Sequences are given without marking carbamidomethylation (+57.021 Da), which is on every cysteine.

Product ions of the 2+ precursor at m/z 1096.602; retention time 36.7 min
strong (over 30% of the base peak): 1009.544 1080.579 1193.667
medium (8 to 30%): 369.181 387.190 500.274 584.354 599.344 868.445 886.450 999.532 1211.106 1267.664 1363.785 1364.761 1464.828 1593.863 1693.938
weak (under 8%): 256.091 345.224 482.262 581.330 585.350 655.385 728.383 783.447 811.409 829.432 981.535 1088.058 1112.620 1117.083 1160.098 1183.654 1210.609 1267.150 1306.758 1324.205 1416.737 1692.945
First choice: DASLLVETGLLAPEQAPAAIGR - very strong, 99%
Molecular formula: C96H162N26O32; Share of listed intensity explained: 86%; Bond coverage: 13 of 21; Source protein: 3-hydroxyacyl-CoA dehydrogenase (MXAN_2179, Q1DAC1); Location: 52-73; Observed mass: 2191.189 Da; Order not shown by the fragments: D1-L4, P13-E14, P17-A19, I20-R22
What each peak is: b3-H2O (256.09), y3 (345.22), b4-H2O (369.18), b4 (387.19), b5-H2O (482.26), b5 (500.27), b6-H2O (581.33), y6 (584.35), b6 (599.34), y7 (655.39), b7 (728.38), y8 (783.45), b8-H2O (811.41), b8 (829.43), b9-H2O (868.45), b9 (886.45), b10-H2O (981.54), b10 (999.53), y10 (1009.54), y11 (1080.58), b11 (1112.62), b12 (1183.65), y12 (1193.67), y13 (1306.76), y14 (1363.79), y15 (1464.83), y16 (1593.86), y17 (1692.95), y17 13C (1693.94)

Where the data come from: The sample derives from Myxococcus xanthus DK 1622. Recorded for this sample: strain: DK1622 background; material: cells. Peptides were generated by digestion with trypsin. Recorded with HCD fragmentation (instrument: Orbitrap Exploris 480).